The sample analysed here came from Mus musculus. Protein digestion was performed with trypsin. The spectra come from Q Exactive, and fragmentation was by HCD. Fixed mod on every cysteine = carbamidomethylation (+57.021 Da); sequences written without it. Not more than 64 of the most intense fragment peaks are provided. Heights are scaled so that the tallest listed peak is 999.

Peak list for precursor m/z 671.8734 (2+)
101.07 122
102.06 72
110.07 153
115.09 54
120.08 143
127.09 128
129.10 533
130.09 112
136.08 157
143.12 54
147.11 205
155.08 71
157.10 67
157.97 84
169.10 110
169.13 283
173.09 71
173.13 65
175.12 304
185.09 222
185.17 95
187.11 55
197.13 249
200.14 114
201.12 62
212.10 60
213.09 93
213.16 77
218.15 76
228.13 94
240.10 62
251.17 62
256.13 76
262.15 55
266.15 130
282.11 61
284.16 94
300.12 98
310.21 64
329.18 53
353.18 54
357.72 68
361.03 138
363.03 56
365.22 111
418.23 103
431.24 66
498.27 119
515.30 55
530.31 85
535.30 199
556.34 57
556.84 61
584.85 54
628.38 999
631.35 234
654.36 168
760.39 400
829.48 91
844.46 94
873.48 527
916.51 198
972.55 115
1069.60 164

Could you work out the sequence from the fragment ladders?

The precursor, m/z 671.8734 with charge state 2+, has neutral mass 1341.732 Da.

The y ions, taken from the C-terminus, build up from water plus a proton (19.018):
y1 175.12: +156.10 = R
y3 431.24: +256.12 = a gap consistent with Q + Q
y4 530.31: +99.07 = V
y5 631.35: +101.04 = T
y6 760.39: +129.04 = E
y7 873.48: +113.09 = L/I
y8 972.55: +99.07 = V
y9 1069.60: +97.05 = P
Delta (MH+ - last y): 273.14 = unidentified residues

These steps get as far as [273.14 Da]PVLETV[256.12 Da]R, leaving the gaps open. I and L are not distinguished.

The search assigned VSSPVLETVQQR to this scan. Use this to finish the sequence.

273.14 Da is VSS, whose residues add up to 273.132.
256.12 Da is QQ, whose residues add up to 256.117.
The whole peptide comes to 1341.725 Da, against 1341.732 measured.

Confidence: 99%
Peak identities: 873.48 (y7); 760.39 (y6); 175.12 (y1); 631.35 (y5); 535.30 (y9++); 1069.60 (y9); 266.15 (int SPV-H2O); 101.07 (imm Q); 972.55 (y8); 169.10 (b2-H2O); 284.16 (int SPV); 530.31 (y4); 256.13 (b3-H2O); 102.06 (imm E); 431.24 (y3); 310.21 (int PVL); 187.11 (b2); 353.18 (b4-H2O); 329.18 (int TVQ)